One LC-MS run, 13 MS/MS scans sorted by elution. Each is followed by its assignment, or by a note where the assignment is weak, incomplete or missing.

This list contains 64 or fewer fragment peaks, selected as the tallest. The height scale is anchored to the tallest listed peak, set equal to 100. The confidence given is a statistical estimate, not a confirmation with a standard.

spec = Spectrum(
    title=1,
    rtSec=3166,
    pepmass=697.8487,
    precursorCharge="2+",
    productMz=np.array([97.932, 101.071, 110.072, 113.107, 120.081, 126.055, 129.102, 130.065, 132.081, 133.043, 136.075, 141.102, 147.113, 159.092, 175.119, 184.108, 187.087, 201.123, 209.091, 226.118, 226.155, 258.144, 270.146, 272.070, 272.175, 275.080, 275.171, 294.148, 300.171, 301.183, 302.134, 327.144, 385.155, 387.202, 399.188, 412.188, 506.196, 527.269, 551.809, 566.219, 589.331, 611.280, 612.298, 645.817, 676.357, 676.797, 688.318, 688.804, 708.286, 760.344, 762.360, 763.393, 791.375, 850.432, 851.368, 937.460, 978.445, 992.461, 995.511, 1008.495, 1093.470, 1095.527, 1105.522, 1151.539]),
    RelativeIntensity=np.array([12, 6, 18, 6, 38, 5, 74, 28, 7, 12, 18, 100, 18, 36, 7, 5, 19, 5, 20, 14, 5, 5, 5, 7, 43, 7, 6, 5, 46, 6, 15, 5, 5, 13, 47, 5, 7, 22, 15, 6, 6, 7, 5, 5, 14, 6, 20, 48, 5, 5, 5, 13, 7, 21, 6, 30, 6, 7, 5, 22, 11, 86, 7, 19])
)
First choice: IWSASSSSSNIQK
Confidence in the match: confident, 99%
Formula: C59H95N17O22; Mass error: -0.7 ppm; Cleavages seen: 9 of 12; Protein match: Coronin (NEMVEDRAFT_v1g157985, A7RFP3); Species: Nematostella vectensis
Marked peaks:
101.071 → Q immonium
129.102 → y1-H2O
147.113 → y1
159.092 → W immonium
258.144 → y2-NH3
272.175 → a2
275.171 → y2
300.171 → b2
387.202 → b3
589.331 → y5
676.357 → y6
763.393 → y7
850.432 → y8
937.460 → y9
1008.495 → y10
1095.527 → y11

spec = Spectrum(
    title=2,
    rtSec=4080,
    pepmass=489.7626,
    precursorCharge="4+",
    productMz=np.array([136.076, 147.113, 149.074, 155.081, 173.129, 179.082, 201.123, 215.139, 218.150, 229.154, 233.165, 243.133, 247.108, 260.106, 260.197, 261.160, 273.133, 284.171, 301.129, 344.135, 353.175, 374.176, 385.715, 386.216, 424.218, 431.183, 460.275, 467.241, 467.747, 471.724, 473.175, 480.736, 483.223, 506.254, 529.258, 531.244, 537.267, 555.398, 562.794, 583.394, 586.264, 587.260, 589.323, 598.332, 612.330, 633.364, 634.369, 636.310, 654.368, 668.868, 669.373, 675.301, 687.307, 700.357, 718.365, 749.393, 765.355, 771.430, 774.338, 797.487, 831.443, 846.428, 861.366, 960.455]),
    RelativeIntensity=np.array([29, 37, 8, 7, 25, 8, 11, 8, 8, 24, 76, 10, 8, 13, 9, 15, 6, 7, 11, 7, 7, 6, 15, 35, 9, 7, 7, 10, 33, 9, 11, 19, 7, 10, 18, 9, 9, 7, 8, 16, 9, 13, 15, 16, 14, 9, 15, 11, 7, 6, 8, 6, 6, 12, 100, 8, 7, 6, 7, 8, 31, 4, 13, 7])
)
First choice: LRLTVVDTPGYGDGINHK as its M+1 isotope
Confidence in the match: possible, 40%
Other candidates: anything else (possible, 60%)
Marked peaks:
136.076 → Y immonium
147.113 → y1
284.171 → y2
353.175 → y10³⁺
471.724 → y9-H2O²⁺
480.736 → y9²⁺
529.258 → y10²⁺
555.398 → a5
583.394 → b5
797.487 → b7
960.455 → y9

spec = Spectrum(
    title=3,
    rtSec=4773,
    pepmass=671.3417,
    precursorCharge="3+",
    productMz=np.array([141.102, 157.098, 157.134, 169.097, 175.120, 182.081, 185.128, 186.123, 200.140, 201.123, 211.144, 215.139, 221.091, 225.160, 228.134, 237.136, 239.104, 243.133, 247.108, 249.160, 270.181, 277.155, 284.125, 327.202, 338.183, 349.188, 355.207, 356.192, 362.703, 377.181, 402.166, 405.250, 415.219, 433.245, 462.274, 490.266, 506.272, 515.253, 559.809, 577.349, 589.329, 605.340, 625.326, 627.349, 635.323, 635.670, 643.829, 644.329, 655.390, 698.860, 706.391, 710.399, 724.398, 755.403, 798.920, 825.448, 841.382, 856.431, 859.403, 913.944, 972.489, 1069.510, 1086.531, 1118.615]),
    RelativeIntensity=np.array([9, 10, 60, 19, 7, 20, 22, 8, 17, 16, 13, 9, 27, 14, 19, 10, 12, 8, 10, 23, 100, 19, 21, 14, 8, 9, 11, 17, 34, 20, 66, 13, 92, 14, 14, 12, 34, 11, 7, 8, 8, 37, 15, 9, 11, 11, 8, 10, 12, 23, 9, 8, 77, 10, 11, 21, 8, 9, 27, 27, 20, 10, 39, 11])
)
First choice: ALDDSLFMGTHIQVQHAK as its M+1 isotope
Confidence in the match: confident, 99%
Formula: C88H139N25O27S; Cleavages seen: 9 of 17; Protein match: RNA-binding protein 4.1-like (NEMVEDRAFT_v1g248588, A7T285); Species: Nematostella vectensis
Marked peaks:
157.134 → a2
185.128 → b2
200.140 → y2-H2O
201.123 → y2-NH3
338.183 → y3-NH3
355.207 → y3
559.809 → y10²⁺
625.326 → y11²⁺
698.860 → y12²⁺
710.399 → y6
755.403 → y13²⁺
798.920 → y14²⁺
856.431 → y15²⁺
913.944 → y16²⁺
1118.615 → y10

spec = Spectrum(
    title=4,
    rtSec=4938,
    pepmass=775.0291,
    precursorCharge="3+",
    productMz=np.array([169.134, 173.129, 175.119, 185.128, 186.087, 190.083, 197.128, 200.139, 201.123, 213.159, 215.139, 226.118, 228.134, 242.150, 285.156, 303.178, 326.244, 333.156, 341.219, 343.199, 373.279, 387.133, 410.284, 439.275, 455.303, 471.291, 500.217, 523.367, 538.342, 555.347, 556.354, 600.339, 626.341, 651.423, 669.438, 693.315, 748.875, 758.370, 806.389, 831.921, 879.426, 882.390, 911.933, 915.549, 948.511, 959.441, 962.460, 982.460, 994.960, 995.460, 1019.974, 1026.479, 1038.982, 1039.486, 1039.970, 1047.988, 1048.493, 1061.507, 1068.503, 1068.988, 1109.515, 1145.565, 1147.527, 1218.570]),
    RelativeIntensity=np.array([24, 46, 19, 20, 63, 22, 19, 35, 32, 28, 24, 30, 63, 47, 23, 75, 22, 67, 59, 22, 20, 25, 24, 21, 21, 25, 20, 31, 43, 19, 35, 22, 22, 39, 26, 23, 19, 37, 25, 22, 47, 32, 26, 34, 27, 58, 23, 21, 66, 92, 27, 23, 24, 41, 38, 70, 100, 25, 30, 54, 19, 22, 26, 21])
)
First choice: NAFAC[Carbamidomethyl]FDEDGNGRIHEDLLK as its M+2 isotope
Confidence in the match: probable, 90%
Formula: C99H149N29O34S; Cleavages seen: 6 of 19; Protein match: EF-hand domain-containing protein (NEMVEDRAFT_v1g240868, A7RUY1); Species: Nematostella vectensis
Marked peaks:
186.087 → b2
333.156 → b3
373.279 → y3
626.341 → y11²⁺
879.426 → y15²⁺
959.441 → y16²⁺
994.960 → y17²⁺
995.460 → y17²⁺ 13C
1068.503 → y18²⁺

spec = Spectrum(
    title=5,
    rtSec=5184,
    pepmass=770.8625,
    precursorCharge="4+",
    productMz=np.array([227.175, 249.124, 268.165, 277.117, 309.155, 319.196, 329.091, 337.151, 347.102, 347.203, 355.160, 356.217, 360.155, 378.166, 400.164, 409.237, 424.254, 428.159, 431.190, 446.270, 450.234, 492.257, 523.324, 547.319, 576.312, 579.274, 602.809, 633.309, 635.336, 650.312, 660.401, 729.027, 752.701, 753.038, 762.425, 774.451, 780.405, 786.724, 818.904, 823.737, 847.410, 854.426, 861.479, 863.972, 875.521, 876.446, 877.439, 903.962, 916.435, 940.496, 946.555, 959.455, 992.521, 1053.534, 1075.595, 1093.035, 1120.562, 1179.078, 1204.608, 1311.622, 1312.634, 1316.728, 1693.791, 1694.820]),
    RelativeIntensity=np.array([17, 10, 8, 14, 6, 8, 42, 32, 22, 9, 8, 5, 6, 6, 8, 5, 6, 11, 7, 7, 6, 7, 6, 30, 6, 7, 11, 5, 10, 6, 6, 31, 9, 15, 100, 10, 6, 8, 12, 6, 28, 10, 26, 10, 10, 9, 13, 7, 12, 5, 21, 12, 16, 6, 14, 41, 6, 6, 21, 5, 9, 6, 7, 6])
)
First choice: EGC[Carbamidomethyl]VFETAPAVSHPASYVDEDGRVWATK as its M+2 isotope
Confidence in the match: probable, 90%
Formula: C135H200N36O45S; Cleavages seen: 8 of 27; Protein match: Uncharacterized protein (NEMVEDRAFT_v1g211304, A7SF37); Species: Nematostella vectensis
Marked peaks:
268.165 → internal-PAV
319.196 → y3
329.091 → b3-H2O
347.102 → b3
360.155 → internal-FET-H2O
378.166 → internal-FET
409.237 → y7²⁺
428.159 → b4-H2O
492.257 → internal-PAVSH
729.027 → y20³⁺
752.701 → y21³⁺
753.038 → y21³⁺ 13C
847.410 → y15²⁺
959.455 → y17²⁺
1093.035 → y20²⁺
1179.078 → y22²⁺

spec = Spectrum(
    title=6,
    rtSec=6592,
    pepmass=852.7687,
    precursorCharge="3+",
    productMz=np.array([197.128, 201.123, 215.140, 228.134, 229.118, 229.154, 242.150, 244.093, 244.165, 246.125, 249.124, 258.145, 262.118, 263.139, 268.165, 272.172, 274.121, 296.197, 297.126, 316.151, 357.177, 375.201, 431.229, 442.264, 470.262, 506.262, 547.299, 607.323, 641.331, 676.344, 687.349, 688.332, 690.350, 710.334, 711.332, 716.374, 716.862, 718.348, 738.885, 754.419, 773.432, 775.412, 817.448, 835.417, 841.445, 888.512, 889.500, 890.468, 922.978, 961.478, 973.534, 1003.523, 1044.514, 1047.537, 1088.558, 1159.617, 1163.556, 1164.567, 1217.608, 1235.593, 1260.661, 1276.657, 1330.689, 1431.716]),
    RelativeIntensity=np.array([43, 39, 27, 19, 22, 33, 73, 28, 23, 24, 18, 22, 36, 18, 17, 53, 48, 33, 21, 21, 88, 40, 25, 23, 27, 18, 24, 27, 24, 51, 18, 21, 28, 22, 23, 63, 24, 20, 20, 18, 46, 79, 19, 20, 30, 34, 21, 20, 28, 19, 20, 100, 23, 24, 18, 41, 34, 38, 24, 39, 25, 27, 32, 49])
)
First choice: LQVEHPITEM[Oxidation]TTGVDIVEQMIR as its M+1 isotope
Confidence in the match: confident, 99%
Formula: C109H183N29O37S2; Cleavages seen: 12 of 21; Protein match: Propionyl-CoA carboxylase alpha chain, mitochondrial (NEMVEDRAFT_v1g171935, A7SLP5); Species: Nematostella vectensis
Marked peaks:
242.150 → b2
258.145 → internal-TGV
357.177 → internal-QVE
442.264 → a4
470.262 → b4
547.299 → y4
607.323 → b5
676.344 → y5
687.349 → b6-NH3
718.348 → b13-H2O²⁺
775.412 → y6
817.448 → b7
888.512 → y7
1003.523 → y8
1047.537 → b9
1159.617 → y10
1260.661 → y11

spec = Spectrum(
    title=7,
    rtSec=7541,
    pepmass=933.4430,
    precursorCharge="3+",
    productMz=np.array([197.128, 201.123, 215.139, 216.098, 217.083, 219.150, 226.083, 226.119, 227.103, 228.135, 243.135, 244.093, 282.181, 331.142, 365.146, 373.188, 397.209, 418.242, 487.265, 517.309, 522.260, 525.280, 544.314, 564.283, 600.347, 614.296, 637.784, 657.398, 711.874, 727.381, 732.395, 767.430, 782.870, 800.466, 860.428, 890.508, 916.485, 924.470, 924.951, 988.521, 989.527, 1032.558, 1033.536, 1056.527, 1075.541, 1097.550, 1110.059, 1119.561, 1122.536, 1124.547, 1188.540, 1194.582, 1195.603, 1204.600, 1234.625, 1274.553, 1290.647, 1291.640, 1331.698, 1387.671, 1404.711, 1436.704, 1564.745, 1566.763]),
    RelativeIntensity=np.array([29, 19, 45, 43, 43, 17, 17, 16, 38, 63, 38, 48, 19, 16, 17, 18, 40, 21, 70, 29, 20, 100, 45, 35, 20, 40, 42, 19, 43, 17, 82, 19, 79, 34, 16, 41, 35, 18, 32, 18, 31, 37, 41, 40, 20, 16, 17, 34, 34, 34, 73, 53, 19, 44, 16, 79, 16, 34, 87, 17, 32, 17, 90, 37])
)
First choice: SEVPDSVVTSDFESLEDDTQVVATAR as its M+2 isotope
Confidence in the match: possible, 60%
Other candidates: anything else (possible, 40%)
Marked peaks:
217.083 → b2
418.242 → y4
517.309 → y5
1075.541 → y10
1204.600 → y11
1387.671 → y13-NH3
1404.711 → y13

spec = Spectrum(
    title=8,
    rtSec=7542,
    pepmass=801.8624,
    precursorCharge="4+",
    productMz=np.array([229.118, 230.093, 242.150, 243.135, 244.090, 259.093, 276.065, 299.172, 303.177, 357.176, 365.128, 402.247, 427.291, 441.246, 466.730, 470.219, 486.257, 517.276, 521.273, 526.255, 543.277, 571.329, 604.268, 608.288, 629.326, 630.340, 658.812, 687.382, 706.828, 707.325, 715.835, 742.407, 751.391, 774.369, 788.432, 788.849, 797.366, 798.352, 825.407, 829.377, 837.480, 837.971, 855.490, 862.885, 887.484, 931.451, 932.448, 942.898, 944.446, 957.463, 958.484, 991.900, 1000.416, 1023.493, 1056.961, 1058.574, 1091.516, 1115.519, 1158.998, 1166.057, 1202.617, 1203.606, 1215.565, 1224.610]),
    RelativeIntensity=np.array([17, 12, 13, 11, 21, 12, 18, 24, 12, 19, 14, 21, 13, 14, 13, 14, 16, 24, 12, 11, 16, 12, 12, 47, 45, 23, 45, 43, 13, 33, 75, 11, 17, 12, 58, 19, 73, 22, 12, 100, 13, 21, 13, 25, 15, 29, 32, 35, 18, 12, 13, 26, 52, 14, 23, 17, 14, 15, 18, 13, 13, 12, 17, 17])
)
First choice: SIVNELAC[Carbamidomethyl]GFLDC[Carbamidomethyl]MYNTGSNKPQENGRE as its M+1 isotope
Confidence in the match: confident, 99%
Formula: C132H207N39O48S3; Cleavages seen: 14 of 27; Protein match: sphinganine-1-phosphate aldolase (NEMVEDRAFT_v1g159899, A7RKY4); Species: Nematostella vectensis
Marked peaks:
229.118 → internal-LD
243.135 → internal-EL
244.090 → internal-NE
276.065 → internal-DC[Carbamidomethyl]
357.176 → internal-NEL
365.128 → internal-C[Carbamidomethyl]GF
526.255 → b5-NH3
543.277 → b5
604.268 → y5
608.288 → y11²⁺
658.812 → y12²⁺
706.828 → y13-H2O²⁺
707.325 → y13-NH3²⁺
715.835 → y13²⁺
788.849 → y14-NH3²⁺
797.366 → y14²⁺
829.377 → y7
862.885 → y15²⁺
942.898 → y16²⁺
944.446 → b9
957.463 → y8
991.900 → y17-NH3²⁺
1000.416 → y17²⁺
1056.961 → y18²⁺
1091.516 → b10
1158.998 → y20²⁺
1215.565 → y11

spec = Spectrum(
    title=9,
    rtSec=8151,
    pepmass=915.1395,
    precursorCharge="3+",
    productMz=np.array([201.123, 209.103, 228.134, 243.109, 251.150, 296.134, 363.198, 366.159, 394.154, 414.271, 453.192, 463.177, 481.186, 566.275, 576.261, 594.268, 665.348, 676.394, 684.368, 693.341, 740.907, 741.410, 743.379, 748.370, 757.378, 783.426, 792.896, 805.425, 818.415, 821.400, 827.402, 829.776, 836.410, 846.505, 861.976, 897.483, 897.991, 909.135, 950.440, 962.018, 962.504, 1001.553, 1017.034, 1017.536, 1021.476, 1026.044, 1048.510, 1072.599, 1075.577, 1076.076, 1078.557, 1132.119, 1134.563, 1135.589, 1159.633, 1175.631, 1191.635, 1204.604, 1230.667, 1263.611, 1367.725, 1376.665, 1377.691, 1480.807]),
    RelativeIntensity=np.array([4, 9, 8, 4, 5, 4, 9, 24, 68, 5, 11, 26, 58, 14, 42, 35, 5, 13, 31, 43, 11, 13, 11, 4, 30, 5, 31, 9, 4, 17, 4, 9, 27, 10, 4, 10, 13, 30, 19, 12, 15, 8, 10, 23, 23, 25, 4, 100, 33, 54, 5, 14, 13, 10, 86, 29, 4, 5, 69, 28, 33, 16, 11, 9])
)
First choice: C[Pyro-carbamidomethyl]LHSLVQEALELHASPEAVSLISTR
Confidence in the match: likely, 70%
Other candidates: anything else (unlikely, 30%)
Marked peaks:
201.123 → internal-SL
209.103 → internal-HA
228.134 → internal-VQ
251.150 → internal-LH
296.134 → internal-HAS
363.198 → y3
366.159 → a3
394.154 → b3
453.192 → a4
463.177 → b4-H2O
481.186 → b4
566.275 → a5
576.261 → b5-H2O
594.268 → b5
665.348 → a6
676.394 → y6
684.368 → y13²⁺
693.341 → b6
740.907 → y14²⁺
741.410 → y14²⁺ 13C
748.370 → b13-H2O²⁺
757.378 → b13²⁺
792.896 → b14²⁺
805.425 → y15²⁺
821.400 → b7
827.402 → b15-H2O²⁺
829.776 → y23³⁺
836.410 → b15²⁺
846.505 → y8
861.976 → y16²⁺
897.483 → y17²⁺
897.991 → y17²⁺ 13C
909.135 → parent-H2O³⁺
950.440 → b8
962.018 → y18²⁺
1017.034 → y19-H2O²⁺
1017.536 → y19-NH3²⁺
1021.476 → b9
1026.044 → y19²⁺
1072.599 → y10
1075.577 → y20²⁺
1076.076 → y20²⁺ 13C
1132.119 → y21²⁺
1134.563 → b10
1159.633 → y11
1175.631 → y22²⁺
1230.667 → y12
1263.611 → b11
1367.725 → y13
1480.807 → y14

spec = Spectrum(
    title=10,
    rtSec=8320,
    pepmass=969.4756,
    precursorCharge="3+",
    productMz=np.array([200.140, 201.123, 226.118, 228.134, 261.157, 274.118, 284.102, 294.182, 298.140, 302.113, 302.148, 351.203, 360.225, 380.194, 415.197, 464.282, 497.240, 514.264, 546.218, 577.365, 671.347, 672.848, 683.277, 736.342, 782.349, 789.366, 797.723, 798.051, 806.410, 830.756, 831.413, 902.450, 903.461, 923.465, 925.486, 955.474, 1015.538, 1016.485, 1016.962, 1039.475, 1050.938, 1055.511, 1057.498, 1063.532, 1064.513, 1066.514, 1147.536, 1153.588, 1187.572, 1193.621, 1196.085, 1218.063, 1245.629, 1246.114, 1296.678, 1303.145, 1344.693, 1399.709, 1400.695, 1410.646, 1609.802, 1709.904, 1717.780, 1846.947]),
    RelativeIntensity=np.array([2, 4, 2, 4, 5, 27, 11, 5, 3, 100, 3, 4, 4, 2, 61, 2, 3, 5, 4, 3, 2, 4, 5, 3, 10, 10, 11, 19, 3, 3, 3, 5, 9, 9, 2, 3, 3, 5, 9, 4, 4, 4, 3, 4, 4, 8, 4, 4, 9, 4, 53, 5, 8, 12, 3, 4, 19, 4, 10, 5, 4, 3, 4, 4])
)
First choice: DWIVPADFDHVGAEVTHLINEADVNK as its M+2 isotope
Confidence in the match: probable, 90%
Formula: C130H194N34O42; Cleavages seen: 11 of 25; Protein match: Reticulocalbin-3 (NEMVEDRAFT_v1g174458, A7SUH8); Species: Nematostella vectensis
Marked peaks:
200.140 → internal-IN-CO
201.123 → internal-VT
228.134 → internal-IN
261.157 → y2
274.118 → a2
284.102 → b2-H2O
302.113 → b2
360.225 → y3
415.197 → b3
514.264 → b4
546.218 → internal-PADFD
683.277 → internal-PADFDH
789.366 → y7
902.450 → y8
903.461 → y8 13C
923.465 → y17²⁺
1015.538 → y9
1147.536 → y21²⁺
1187.572 → y22-NH3²⁺
1196.085 → y22²⁺
1245.629 → y23²⁺
1609.802 → y15

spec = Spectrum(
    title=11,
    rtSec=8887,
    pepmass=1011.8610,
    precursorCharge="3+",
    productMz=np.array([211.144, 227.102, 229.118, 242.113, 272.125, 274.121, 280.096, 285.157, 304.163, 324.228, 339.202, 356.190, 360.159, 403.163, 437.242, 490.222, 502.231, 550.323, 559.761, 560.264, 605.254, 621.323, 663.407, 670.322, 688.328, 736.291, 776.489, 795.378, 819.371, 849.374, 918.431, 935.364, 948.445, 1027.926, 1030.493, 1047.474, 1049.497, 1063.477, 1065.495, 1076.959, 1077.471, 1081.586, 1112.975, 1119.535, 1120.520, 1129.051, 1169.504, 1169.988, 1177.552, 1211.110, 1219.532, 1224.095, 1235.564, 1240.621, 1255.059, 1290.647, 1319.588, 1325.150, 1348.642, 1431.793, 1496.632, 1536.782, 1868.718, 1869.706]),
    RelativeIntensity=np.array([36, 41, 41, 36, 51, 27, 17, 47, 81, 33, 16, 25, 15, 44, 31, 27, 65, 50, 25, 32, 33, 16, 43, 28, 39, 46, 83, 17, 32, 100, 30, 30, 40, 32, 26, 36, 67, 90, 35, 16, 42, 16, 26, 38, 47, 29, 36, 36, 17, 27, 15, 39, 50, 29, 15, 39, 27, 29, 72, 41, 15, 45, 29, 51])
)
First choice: LLPEPLIPN[Deamidated]NLQNNILDATVIMDADER as its M+1 isotope
Confidence in the match: unlikely, 25%
Other candidates: LLPEPLIPNNLQN[Deamidated]NILDATVIMDADER as its M+1 isotope (unlikely, 20%); LLPEPLIPNNLQNN[Deamidated]ILDATVIMDADER as its M+1 isotope (unlikely, 20%); LLPEPLIPNN[Deamidated]LQNNILDATVIMDADER as its M+1 isotope (unlikely, 15%); anything else (unlikely, 20%)
Marked peaks (best match):
304.163 → y2
324.228 → b3
356.190 → internal-NLQ
360.159 → internal-IMD
437.242 → internal-LPEP
490.222 → y4
550.323 → b5
605.254 → y5
663.407 → b6
736.291 → y6
776.489 → b7
849.374 → y7
948.445 → y8
1049.497 → y9
1120.520 → y10
1129.051 → y20²⁺
1235.564 → y11
1290.647 → y23²⁺
1348.642 → y12

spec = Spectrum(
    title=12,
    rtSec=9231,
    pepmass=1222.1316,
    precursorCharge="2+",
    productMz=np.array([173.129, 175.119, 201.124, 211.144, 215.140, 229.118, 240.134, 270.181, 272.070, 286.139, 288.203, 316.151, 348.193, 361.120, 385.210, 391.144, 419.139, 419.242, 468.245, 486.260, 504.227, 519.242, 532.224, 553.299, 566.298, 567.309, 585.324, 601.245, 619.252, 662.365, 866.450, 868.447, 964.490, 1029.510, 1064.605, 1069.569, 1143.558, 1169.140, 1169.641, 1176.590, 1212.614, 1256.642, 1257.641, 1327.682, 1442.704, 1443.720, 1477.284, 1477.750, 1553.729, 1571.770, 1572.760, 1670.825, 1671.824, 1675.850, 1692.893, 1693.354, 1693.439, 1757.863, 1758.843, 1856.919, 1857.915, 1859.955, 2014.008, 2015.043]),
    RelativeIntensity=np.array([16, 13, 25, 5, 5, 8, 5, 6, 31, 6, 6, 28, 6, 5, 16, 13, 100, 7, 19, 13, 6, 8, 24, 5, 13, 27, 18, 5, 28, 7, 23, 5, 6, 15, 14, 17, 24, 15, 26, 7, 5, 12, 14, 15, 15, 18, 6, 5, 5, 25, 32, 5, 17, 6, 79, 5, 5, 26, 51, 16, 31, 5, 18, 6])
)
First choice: TVDIGVVSVEDALNYGFSGVMLR as its M+2 isotope
Confidence in the match: confident, 99%
Formula: C108H173N27O35S; Cleavages seen: 17 of 22; Protein match: Complex I-49kD (NEMVEDRAFT_v1g110807, A7SAD2); Species: Nematostella vectensis
Marked peaks:
173.129 → a2
175.119 → y1
201.124 → b2
270.181 → internal-IGV
286.139 → internal-DIG
288.203 → y2
316.151 → b3
385.210 → internal-VDIG
419.242 → y3
468.245 → b5-H2O
486.260 → b5
567.309 → b6-H2O
585.324 → b6
662.365 → y6
866.450 → y8
1029.510 → y9
1143.558 → y10
1212.614 → parent-NH3²⁺
1256.642 → y11
1257.641 → y11 13C
1327.682 → y12
1442.704 → y13
1443.720 → y13 13C
1553.729 → y14-H2O
1571.770 → y14
1572.760 → y14 13C
1670.825 → y15
1671.824 → y15 13C
1757.863 → y16
1856.919 → y17
1857.915 → y17 13C

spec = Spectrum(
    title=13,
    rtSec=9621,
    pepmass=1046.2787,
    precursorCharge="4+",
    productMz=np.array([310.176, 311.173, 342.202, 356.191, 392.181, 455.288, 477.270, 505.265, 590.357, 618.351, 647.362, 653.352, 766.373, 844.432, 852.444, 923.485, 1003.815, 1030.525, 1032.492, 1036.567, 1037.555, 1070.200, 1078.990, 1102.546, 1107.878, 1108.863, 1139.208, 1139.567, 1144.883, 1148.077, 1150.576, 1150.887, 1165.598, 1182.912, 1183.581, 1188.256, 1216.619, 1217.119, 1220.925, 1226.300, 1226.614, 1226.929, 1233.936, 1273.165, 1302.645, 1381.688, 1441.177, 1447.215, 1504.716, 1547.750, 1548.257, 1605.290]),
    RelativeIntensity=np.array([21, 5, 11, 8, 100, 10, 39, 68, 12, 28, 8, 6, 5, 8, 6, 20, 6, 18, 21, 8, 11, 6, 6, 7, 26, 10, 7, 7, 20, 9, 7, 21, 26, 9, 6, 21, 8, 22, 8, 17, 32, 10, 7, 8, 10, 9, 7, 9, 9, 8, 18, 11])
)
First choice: IYDIILQNLSDMSELHSVEDDLELTKEIAAQTLEYK as its M+2 isotope
Confidence in the match: likely, 80%
Other candidates: IYDIILQN[Deamidated]LSDMSELHSVEDDLELTKEIAAQTLEYK as its M+1 isotope (unlikely, 5%); anything else (unlikely, 15%)
Protein match: Signal recognition particle subunit SRP68 (NEMVEDRAFT_v1g131967, A7SU98); Species: Nematostella vectensis
Marked peaks (best match):
310.176 → y2
342.202 → internal-DII
356.191 → internal-LQN
392.181 → b3
455.288 → internal-DIIL
477.270 → a4
505.265 → b4
590.357 → a5
618.351 → b5
647.362 → y11²⁺
653.352 → y5
852.444 → y7
923.485 → y8
1036.567 → y9
1107.878 → y29³⁺
1139.567 → y20-NH3²⁺
1148.077 → y20²⁺
1150.576 → y30³⁺
1165.598 → y10
1188.256 → y31³⁺
1216.619 → y21²⁺
1217.119 → y21²⁺ 13C
1273.165 → y22²⁺
1547.750 → y27²⁺
1548.257 → y27²⁺ 13C

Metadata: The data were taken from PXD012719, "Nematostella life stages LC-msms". Origin (species): Nematostella vectensis. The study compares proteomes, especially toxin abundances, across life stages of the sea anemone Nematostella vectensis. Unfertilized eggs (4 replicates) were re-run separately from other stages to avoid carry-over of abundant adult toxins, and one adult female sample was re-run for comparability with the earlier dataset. Proteins were digested with trypsin. Run on Q Exactive, fragmented with HCD.